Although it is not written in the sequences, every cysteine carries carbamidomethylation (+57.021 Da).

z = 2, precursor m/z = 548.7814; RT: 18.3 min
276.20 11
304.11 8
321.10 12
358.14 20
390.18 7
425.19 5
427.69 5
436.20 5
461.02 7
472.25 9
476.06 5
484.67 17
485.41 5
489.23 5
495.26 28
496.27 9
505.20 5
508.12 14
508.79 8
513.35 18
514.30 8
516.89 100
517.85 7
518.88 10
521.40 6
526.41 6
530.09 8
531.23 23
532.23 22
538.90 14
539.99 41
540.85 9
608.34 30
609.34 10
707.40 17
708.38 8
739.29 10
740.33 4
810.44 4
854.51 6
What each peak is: y4 = 358.14; y5 +H = 495.26; y6 +I = 608.34; y7 +V = 707.40; y8 +M[Oxidation] = 854.51; y9(2+) +N = 484.67; y10(2+) +G = 513.35; b4 = 390.18; b5 +V = 489.23; b7 +IH = 739.29; b5-NH3 = 472.25; precursor-H2O(2+) = 539.99; y5 M+1 = 496.27; y6 M+1 = 609.34; y7 M+1 = 708.38; b7 M+1 = 740.33
First choice: AGNM[Oxidation]VIHGGPK, very high
Chemical formula: C46H77N15O14S; Error: -1.2 ppm; Matched intensity: 44%; Cleavages seen: 7 of 10; Organism: Mycobacterium tuberculosis; Precursor neutral mass: 1095.548 Da; Cleavage: one end was not made by the enzyme; Stretches of unproven order: G8-K11

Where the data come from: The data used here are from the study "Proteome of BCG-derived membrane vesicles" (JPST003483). Source species: Mycobacterium tuberculosis variant bovis BCG. The proteomes of membrane vesicles (extracellular vesicles) from Mycobacterium bovis BCG were compared between two culture conditions: static culture in Sauton's medium, used for vaccine production, and planktonic culture in Mueller-Hinton II broth. Two samples came from each condition. The sample: strain: BCG; material: membrane vesicles; extract: SDS-PAGE in-gel tryptic digest. The peptides result from digestion with trypsin. The spectra were recorded on LTQ Orbitrap Velos Pro. Expect fragment mass errors of up to 0.5 m/z.